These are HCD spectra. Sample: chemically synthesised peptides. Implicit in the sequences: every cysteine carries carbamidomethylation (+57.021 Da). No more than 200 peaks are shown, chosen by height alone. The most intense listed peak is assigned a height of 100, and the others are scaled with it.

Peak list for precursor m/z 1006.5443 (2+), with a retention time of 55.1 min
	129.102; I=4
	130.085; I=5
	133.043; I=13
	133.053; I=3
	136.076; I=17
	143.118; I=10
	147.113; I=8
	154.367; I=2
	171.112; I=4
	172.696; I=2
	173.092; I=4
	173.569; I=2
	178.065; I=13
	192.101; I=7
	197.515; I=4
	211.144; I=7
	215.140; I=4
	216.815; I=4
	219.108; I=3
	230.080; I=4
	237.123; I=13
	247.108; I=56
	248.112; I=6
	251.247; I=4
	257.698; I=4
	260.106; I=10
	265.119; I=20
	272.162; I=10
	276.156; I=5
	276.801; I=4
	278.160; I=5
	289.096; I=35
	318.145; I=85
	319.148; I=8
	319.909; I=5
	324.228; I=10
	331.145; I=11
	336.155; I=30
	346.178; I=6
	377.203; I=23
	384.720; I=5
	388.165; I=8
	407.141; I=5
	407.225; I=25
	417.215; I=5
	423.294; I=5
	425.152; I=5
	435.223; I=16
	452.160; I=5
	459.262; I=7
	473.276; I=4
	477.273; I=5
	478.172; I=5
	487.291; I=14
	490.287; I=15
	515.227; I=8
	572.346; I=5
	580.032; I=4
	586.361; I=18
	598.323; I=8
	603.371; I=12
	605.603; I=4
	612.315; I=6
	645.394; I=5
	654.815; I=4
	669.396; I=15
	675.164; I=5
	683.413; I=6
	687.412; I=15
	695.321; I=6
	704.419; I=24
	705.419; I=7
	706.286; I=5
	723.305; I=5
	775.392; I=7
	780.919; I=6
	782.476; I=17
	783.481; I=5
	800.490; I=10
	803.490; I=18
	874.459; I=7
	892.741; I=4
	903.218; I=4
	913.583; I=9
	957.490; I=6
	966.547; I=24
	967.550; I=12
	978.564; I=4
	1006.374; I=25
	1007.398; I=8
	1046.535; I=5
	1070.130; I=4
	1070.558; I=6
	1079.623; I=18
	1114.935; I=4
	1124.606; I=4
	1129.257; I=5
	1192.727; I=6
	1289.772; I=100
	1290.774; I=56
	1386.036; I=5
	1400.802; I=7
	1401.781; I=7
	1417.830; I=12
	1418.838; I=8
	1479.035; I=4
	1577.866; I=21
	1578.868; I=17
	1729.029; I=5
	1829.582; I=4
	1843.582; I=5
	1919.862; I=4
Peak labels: 147.113 y(1) +K, 276.156 y(2) +E, 377.203 y(3) +T, 490.287 y(4) +I, 603.371 y(5) +I, 704.419 y(6) +T, 803.490 y(7) +V, 966.547 y(8) +Y, 1192.727 y(10) +LL, 1289.772 y(11) +P, 645.394 y(11)++, 1417.830 y(12) +Q, 1577.866 y(13) +C, 265.119 b(2) +YT, 336.155 b(3) +A, 435.223 b(4) +V, 1046.535 b(9), 129.102 y(1)-H2O, 130.085 y(1)-NH3, 1400.802 y(12)-NH3, 780.919 y(13)-NH3++, 247.108 b(2)-H2O, 318.145 b(3)-H2O, 417.215 b(4)-H2O, 706.286 b(6)-NH3, 237.123 a(2), 143.118 internal AV-CO, 171.112 internal AV, 173.092 internal TA, 211.144 internal PL, 215.140 internal TI, 260.106 internal VC, 272.162 internal TAV, 289.096 internal CQ, 324.228 internal PLL, 331.145 internal AVC, 388.165 internal VCQ, 477.273 internal LYVT, 487.291 internal PLLY, 586.361 internal PLLYV, 687.412 internal PLLYVT, 133.043 imm. C(cam), 136.076 imm. Y, 248.112 b(2)-H2O iso1, 319.148 b(3)-H2O iso1, 705.419 y(6) iso1, 967.550 y(8) iso1, 1290.774 y(11) iso1, 1418.838 y(12) iso1, 1578.868 y(13) iso1
Peptide call: YTAVCQPLLYVTIITEK [confident]
Formula: C93H150N20O27S; Precursor error: +2.0 ppm; Neutral mass: 2011.074 Da